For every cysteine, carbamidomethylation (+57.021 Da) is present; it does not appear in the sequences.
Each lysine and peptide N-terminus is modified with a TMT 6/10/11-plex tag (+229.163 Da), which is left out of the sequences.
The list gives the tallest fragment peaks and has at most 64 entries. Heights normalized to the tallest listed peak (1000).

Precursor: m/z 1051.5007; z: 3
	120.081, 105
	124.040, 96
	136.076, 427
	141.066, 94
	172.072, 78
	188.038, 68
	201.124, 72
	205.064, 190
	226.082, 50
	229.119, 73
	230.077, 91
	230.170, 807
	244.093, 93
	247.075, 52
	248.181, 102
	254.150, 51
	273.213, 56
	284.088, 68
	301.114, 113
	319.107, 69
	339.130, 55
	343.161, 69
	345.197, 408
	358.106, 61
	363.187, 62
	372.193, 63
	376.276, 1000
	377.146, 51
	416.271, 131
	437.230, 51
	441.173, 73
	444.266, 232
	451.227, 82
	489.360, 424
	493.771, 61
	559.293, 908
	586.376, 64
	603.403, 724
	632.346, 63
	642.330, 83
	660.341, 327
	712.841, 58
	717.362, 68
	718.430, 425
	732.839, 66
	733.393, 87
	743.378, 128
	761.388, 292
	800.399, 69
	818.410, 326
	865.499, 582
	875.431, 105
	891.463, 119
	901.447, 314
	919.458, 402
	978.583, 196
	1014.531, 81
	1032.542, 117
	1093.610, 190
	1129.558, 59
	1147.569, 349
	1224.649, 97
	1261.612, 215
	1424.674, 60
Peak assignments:
| m/z | ion |
|---|---|
| 376.28 | y1 |
| 559.29 | b3 |
| 230.17 | intact tag |
| 603.40 | y3 |
| 865.50 | y5 |
| 136.08 | imm. Y |
| 718.43 | y4 |
| 489.36 | y2 |
| 345.20 | b1 |
| 919.46 | b7 |
| 1147.57 | b9 |
| 660.34 | b4 |
| 818.41 | b6 |
| 901.45 | b7-H2O |
| 761.39 | b5 |
| 444.27 | b2 |
| 1261.61 | b10 |
| 978.58 | y6 |
| 205.06 | internal GM(ox) |
| 1093.61 | y7 |
| 416.27 | a2 |
| 743.38 | b5-H2O |
| 891.46 | a7 |
| 1032.54 | b8 |
| 301.11 | internal GNE |
| 120.08 | imm. F |
| 1224.65 | y8 |
| 244.09 | internal NE |
| 230.08 | internal DN |
| 733.39 | a5 |
| 642.33 | b4-H2O |
| 1014.53 | b8-H2O |
| 172.07 | internal GN |
| 229.12 | internal LD |
| 201.12 | internal LD-CO |
| 800.40 | b6-H2O |
| 343.16 | internal LDN |
| 319.11 | internal M(ox)GN |
| 586.38 | y3-NH3 |
| 632.35 | a4 |
| 1424.67 | b11 |
| 1129.56 | b9-H2O |
| 247.08 | internal MD |
| 377.15 | internal FN(deam)N |
| 226.08 | internal NE-H2O |
Match: DVDTTGTLDNYGM(ox)GNEMDIFN(deam)NLK
Estimated probability: 90%
Other contenders: DVDTTGTLDNYGMGNEM(ox)DIFN(deam)NLK (5%)
PTMs: oxidation on M13 and deamidation on N21 | Precursor error: +2.3 ppm | Bonds covered: 19 of 23 | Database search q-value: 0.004 | From protein: Serine-repeat antigen protein 5 (SERA5, Q9TY95) | Residues the ladder does not order: G12-E16

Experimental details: The origin of the sample is Plasmodium falciparum. Target deconvolution of the antimalarial compound SC83288 in live Plasmodium falciparum using isothermal dose-response mass spectrometry cellular thermal shift assay (ITDR-MS-CETSA). Cells were treated with a 10-point drug concentration range plus DMSO, heated at one of four temperatures (37, 50, 55, 60 °C), and the dose series was multiplexed by TMT labelling and split into 20 high-pH fractions per temperature. Digestion enzyme: trypsin. Fragmentation: HCD; instrument: Q Exactive.